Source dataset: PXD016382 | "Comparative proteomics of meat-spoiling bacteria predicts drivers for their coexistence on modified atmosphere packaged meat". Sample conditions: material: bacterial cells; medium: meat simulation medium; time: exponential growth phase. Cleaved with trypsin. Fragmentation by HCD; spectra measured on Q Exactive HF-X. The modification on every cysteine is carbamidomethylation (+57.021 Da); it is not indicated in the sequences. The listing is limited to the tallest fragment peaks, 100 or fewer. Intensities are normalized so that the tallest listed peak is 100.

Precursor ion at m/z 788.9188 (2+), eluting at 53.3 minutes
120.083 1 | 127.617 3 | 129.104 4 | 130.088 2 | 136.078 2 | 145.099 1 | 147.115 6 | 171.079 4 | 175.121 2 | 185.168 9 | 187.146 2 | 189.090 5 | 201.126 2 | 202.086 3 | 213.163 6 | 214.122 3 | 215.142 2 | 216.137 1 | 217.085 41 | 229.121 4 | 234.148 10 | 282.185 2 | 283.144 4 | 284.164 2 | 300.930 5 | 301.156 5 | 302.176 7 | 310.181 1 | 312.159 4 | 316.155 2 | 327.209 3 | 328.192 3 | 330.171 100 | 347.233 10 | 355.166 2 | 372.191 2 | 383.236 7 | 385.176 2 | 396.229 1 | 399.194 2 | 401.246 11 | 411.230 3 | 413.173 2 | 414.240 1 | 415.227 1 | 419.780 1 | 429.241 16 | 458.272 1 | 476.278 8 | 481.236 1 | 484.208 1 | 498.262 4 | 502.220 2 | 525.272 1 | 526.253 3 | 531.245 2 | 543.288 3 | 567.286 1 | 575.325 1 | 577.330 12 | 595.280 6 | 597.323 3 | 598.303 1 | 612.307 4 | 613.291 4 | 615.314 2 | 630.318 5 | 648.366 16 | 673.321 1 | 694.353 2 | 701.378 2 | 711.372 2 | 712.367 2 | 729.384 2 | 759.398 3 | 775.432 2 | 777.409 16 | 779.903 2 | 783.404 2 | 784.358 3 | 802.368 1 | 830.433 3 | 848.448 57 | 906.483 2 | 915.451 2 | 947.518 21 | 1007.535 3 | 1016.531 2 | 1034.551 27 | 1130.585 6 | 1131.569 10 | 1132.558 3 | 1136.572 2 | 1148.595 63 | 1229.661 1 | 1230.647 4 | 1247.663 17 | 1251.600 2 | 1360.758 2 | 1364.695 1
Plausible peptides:
  TDLVNSVAEATELSK (0.99)
Mods: none
Elemental formula: C66H113N17O27
Mass error: +15.1 ppm
Protein match: HU family DNA-binding protein (hbs, A0A1D2JWY2)
Protein positions: 5-19
Precursor neutral mass: 1575.823 Da
Ion assignments: 147.115 y_1 +K; 234.148 y_2 +S; 347.233 y_3 +L; 476.278 y_4 +E; 577.330 y_5 +T; 648.366 y_6 +A; 777.409 y_7 +E; 848.448 y_8 +A; 947.518 y_9 +V; 1034.551 y_10 +S; 1148.595 y_11 +N; 1247.663 y_12 +V; 1360.758 y_13 +L; 217.085 b_2 +TD; 330.171 b_3 +L; 429.241 b_4 +V; 543.288 b_5 +N; 630.318 b_6 +S; 729.384 b_7 +V; 129.104 y_1-H2O; 130.088 y_1-NH3; 216.137 y_2-H2O; 458.272 y_4-H2O; 759.398 y_7-H2O; 830.433 y_8-H2O; 1016.531 y_10-H2O; 1130.585 y_11-H2O; 1131.569 y_11-NH3; 1229.661 y_12-H2O; 1230.647 y_12-NH3; 312.159 b_3-H2O; 411.230 b_4-H2O; 525.272 b_5-H2O; 526.253 b_5-NH3; 612.307 b_6-H2O; 613.291 b_6-NH3; 711.372 b_7-H2O; 712.367 b_7-NH3; 783.404 b_8-NH3; 189.090 a_2; 302.176 a_3; 401.246 a_4; 185.168 int LV-CO; 201.126 int LS; 202.086 int NS; 213.163 int LV; 214.122 int VN; 229.121 int DL; 283.144 int VNS-H2O; 301.156 int VNS; 327.209 int LVN; 328.192 int DLV; 372.191 int NSVA; 414.240 int LVNS; 415.227 int ATEL